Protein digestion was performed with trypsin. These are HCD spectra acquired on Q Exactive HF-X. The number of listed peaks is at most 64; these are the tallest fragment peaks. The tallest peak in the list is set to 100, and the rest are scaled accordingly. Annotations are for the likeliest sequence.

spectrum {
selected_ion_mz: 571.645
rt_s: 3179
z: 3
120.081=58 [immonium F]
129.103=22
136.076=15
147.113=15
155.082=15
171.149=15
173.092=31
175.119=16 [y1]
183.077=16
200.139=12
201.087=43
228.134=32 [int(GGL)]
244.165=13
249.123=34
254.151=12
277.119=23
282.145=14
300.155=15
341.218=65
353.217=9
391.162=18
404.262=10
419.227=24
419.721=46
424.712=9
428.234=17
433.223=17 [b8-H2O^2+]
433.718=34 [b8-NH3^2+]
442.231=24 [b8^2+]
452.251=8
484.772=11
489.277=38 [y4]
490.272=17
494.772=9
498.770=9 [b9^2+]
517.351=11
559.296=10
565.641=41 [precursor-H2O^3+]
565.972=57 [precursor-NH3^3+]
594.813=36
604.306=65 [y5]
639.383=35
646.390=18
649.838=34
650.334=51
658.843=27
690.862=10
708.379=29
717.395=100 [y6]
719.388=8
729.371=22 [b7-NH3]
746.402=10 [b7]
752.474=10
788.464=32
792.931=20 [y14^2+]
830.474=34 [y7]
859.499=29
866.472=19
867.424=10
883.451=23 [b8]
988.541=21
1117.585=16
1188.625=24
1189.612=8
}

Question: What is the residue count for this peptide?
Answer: The peptide is 15 residues long.

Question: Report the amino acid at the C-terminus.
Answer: R (arginine).

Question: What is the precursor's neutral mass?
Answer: M = (m/z − 1.00728) × 3 = 1711.913 Da.

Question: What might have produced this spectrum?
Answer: QGGLRFSHLLDQVSR, probability 99%
Looks chimeric with: EAVVQAEEAAAEITRK (3+, m/z 572.30): y1 147.113, b2 201.087, b3 300.155, y3 404.262, y5 646.390, y7 788.464, y8 859.499, y9 988.541, y10 1117.585, y11 1188.625